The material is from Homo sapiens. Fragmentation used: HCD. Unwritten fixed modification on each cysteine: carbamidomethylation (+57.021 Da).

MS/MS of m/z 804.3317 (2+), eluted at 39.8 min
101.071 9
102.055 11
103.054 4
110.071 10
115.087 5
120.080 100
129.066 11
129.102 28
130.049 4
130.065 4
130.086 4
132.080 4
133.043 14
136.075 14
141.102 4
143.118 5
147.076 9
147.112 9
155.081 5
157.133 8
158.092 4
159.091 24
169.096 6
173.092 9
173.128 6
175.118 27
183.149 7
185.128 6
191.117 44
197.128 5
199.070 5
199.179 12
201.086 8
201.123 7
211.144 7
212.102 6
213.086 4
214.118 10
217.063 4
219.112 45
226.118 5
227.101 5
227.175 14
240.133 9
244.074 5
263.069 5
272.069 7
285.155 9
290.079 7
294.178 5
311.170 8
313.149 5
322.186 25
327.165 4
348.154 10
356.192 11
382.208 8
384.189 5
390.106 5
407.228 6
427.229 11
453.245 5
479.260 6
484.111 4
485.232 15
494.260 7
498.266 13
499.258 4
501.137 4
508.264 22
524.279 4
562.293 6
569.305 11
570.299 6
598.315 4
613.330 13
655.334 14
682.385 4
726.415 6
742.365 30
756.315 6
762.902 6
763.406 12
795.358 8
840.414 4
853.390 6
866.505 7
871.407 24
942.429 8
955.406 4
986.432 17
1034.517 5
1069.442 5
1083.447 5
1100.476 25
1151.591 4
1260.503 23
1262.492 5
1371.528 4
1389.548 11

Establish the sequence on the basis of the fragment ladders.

From precursor m/z 804.3317 and charge 2+, the neutral mass comes to 1606.649 Da.

Reading from the C-terminal end, the y series starts at water plus a proton (19.018):
y1 175.118: +156.100 = R
y2 322.186: +147.068 = F
y3 508.264: +186.078 = W
y4 655.334: +147.070 = F
y5 742.365: +87.031 = S
y6 871.407: +129.042 = E
y7 986.432: +115.025 = D
y8 1100.476: +114.044 = N
y9 1260.503: +160.027 = C(+57.02)
y10 1389.548: +129.045 = E
Intact peptide (MH+) less the final y ion: 218.11 = a mass that would fit A + F

b ladder, read from the N-terminal end, beginning with a proton (1.007):
b2 219.112: +218.105 = a mass that would fit A + F
b3 348.154: +129.042 = E

That gives <gap 218.105>ECNDESFWFR; these steps do not settle the rest.

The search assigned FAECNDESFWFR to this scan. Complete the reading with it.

218.105 = FA (calculated 218.106)
Peptide mass: 1606.651 Da (calculated).

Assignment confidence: 0.99
Peak annotations:
immonium E	102.055
immonium F	120.080
immonium C(cam)	133.043
y1-NH3	158.092
immonium W	159.091
internal-AE-CO	173.092
y1	175.118
a2	191.117
internal-AE	201.086
b2	219.112
internal-EC-H2O	272.069
internal-EC	290.079
y2	322.186
b3	348.154
internal-CND	390.106
y3	508.264
y4	655.334
y5	742.365
y6-H2O	853.390
y6	871.407
y7	986.432
y8-NH3	1083.447
y8	1100.476
y9	1260.503
y10-H2O	1371.528
y10	1389.548